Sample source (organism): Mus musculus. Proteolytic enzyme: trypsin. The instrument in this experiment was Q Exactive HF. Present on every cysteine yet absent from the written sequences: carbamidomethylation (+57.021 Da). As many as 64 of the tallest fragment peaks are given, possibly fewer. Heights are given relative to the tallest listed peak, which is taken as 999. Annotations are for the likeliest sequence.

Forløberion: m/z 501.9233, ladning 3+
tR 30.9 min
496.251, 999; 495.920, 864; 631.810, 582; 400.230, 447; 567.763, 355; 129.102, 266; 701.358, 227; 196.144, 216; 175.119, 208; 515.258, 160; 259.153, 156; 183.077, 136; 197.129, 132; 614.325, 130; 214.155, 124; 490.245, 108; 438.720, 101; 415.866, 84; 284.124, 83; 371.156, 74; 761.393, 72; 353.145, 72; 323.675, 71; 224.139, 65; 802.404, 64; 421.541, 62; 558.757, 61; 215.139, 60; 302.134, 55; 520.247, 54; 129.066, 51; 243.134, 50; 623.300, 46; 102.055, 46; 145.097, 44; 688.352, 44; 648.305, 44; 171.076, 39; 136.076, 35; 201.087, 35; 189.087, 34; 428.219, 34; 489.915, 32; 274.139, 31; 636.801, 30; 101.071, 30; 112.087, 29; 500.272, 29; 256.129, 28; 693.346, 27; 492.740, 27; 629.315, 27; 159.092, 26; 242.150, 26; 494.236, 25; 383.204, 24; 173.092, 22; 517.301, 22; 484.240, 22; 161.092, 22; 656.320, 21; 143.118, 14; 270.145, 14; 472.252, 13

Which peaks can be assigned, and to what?
precursor-NH3^3 (496.25), precursor-H2O^3 (495.92), y9^2 (631.81), y8^2 (567.76), y1 (175.12), y3^2 (259.15), a2 (214.16), y6^2 (438.72), y4^2 (323.68), b2-H2O (224.14), y9^3 (421.54), y8-H2O^2 (558.76), y9-NH3^2 (623.30), E immonium (102.06), y10^2 (688.35), a1 (101.07), R-NH3 immonium (112.09), y3-NH3 (500.27), y4-NH3 (629.32), W immonium (159.09), b2 (242.15), b8^2 (494.24), y3 (517.30), b10-H2O^2 (656.32)

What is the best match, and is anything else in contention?
- QIKEETEEWRR | very high